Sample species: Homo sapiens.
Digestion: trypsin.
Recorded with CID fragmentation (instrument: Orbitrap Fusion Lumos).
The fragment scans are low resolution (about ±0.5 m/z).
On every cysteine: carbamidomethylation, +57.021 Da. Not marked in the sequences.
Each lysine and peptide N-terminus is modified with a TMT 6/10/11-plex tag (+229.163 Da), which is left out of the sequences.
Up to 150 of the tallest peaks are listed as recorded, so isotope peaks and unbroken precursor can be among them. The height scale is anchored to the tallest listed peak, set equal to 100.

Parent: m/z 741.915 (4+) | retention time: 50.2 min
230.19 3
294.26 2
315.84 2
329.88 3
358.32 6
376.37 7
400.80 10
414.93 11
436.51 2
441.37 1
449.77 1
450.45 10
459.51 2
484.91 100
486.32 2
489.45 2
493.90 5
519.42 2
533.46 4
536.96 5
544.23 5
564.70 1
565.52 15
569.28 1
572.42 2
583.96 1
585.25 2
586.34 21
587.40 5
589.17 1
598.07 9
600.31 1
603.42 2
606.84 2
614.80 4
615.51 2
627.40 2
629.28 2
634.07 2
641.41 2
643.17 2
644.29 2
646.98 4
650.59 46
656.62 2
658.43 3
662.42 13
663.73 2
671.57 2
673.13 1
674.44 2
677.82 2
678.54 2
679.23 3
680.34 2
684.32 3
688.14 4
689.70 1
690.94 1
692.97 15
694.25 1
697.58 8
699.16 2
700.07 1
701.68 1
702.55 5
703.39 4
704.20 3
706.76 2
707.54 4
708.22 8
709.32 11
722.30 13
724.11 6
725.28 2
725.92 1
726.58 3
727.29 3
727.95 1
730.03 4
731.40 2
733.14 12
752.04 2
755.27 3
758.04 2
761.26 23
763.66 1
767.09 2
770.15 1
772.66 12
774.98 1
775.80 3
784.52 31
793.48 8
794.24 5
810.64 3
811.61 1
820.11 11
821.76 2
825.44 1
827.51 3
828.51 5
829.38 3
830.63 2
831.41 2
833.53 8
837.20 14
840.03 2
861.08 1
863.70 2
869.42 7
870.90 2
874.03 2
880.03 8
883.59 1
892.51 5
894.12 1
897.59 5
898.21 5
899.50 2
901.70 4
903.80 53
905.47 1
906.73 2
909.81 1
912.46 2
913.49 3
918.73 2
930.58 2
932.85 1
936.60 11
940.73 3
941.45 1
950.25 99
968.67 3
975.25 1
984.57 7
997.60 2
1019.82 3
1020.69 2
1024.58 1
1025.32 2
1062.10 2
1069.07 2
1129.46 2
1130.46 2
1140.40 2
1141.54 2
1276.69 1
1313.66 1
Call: KAGLAS(ph)PEEEDAVGKEPLK
Confidence: near certain, 99%
Alternatives: -
Chemical formula: C117[13C]16H223N26[15N]4O42P; Matched intensity: 52%; Backbone bonds with an ion: 12 of 18; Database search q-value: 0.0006; Protein's organism: Homo sapiens
Assignments: 376.37 -> y1 | 414.93 -> b4²⁺ | 450.45 -> b5²⁺ | 484.91 -> b6-H3PO4²⁺ | 533.46 -> b7-H3PO4²⁺ | 565.52 -> y6²⁺ | 586.34 -> y3 | 598.07 -> b8-H3PO4²⁺ | 650.59 -> y8²⁺ | 658.43 -> b2 | 662.42 -> b9-H3PO4²⁺ | 708.22 -> y9²⁺ | 772.66 -> y10²⁺ | 784.52 -> b11-H3PO4²⁺ | 793.48 -> y18³⁺ or b17-H3PO4³⁺ | 810.64 -> b4-H2O | 811.61 -> b4-H2O iso1 | 820.11 -> b12-H3PO4²⁺ | 833.53 -> b11²⁺ | 837.20 -> y11²⁺ | 898.21 -> b14-H3PO4²⁺ | 899.50 -> b5 | 901.70 -> y12²⁺ | 950.25 -> y13²⁺ | 968.67 -> b6-H3PO4 | 984.57 -> y14-H3PO4²⁺ | 1069.07 -> y15²⁺